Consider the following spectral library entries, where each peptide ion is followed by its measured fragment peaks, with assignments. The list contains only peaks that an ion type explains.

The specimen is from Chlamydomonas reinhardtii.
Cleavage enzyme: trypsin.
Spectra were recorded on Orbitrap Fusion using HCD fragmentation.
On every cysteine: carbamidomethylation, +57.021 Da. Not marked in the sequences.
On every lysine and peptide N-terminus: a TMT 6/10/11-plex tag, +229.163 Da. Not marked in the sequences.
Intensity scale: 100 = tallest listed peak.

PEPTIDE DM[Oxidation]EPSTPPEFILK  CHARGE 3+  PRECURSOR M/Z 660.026
120.081 13 immonium F
230.171 25 cleaved tag
324.155 19 int(PPE)
376.276 97 y1
488.305 12 y6 2+
489.361 79 y2
536.835 100 y7 2+
602.445 30 y3
621.275 35 b3
749.515 29 y4
878.561 8 y5
888.397 35 b6-H2O
906.409 69 b6
975.610 40 y6
1072.656 9 y7
Certainty: high

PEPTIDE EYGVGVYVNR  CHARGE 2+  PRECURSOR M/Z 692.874
136.076 31 immonium Y
158.092 12 y1-NH3
175.119 47 y1
230.170 40 cleaved tag
272.135 25 y2-NH3
289.161 7 y2
331.217 24 a1
359.213 55 b1
371.203 8 y3-NH3
494.284 11 a2
522.277 19 b2
534.263 9 y4-NH3
551.297 10 y4
579.301 29 b3
650.367 16 y5
678.368 27 b4
683.873 21 precursor-H2O 2+
684.366 42 precursor-NH3 2+
735.389 66 b5
806.462 25 y7
834.456 100 b6
863.473 43 y8
969.520 10 a7
997.520 68 b7
1026.539 88 y9
1096.584 21 b8
1210.620 25 b9
Certainty: high